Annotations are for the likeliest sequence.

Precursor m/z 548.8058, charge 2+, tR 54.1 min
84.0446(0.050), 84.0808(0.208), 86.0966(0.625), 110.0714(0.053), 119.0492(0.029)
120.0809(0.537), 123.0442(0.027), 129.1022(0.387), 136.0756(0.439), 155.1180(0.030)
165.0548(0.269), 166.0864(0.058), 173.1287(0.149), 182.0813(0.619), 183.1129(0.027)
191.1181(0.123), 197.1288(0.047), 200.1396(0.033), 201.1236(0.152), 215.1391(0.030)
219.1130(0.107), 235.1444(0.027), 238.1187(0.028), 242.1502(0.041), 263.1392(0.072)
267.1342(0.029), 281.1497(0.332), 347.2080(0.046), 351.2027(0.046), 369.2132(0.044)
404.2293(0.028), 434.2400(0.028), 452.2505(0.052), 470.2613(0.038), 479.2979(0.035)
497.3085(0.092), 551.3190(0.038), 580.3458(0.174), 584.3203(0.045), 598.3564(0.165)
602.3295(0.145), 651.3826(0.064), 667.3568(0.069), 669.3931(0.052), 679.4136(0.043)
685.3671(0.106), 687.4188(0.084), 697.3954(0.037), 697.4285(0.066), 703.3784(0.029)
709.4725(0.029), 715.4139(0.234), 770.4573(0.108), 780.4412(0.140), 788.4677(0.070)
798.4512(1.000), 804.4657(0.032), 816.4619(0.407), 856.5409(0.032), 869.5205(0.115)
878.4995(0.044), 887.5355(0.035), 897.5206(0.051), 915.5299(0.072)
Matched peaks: 182.0813 is y1 +Y | 281.1497 is y2 +V | 878.4995 is y8 | 219.1130 is b2 +FA | 347.2080 is b3 +K | 404.2293 is b4 +G | 602.3295 is b6 +PT | 715.4139 is b7 +L | 816.4619 is b8 +T | 915.5299 is b9 +V | 263.1392 is y2-H2O | 584.3203 is b6-H2O | 798.4512 is b8-H2O | 897.5206 is b9-H2O | 191.1181 is a2 | 687.4188 is a7 | 788.4677 is a8 | 887.5355 is a9 | 173.1287 is int. TV-CO | 183.1129 is int. TV-H2O | 197.1288 is int. TL-H2O | 200.1396 is int. AK | 201.1236 is int. TV | 215.1391 is int. TL | 369.2132 is int. GPTL | 84.0808 is immonium K-NH3 | 86.0966 is immonium L/I | 120.0809 is immonium F | 136.0756 is immonium Y
Rank 1: FAKGPTLTVY
ID confidence: 99%
Mods: none; Error: +0.5 ppm; Intensity explained: 69%; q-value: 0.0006

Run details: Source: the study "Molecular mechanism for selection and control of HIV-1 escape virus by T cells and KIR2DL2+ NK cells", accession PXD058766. Organisms in this study: Homo sapiens and Human immunodeficiency virus 1. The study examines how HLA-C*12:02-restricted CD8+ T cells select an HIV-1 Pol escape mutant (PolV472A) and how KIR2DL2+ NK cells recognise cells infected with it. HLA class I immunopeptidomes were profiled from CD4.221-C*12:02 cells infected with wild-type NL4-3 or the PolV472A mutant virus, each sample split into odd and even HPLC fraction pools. Sample details: strain: CD4.221-C*12:02; material: B lymphoblastoid cells; treatment: HIV-1 NL4-3 PolV472A infection; genotype: virus Pol V472A mutant; time: 3 days post infection; extract: HLA class I peptides (W6/32 immunoprecipitation); fraction: even fraction pool. The peptides under study were measured in the absence of a protease digestion step. Acquired on Q Exactive HF.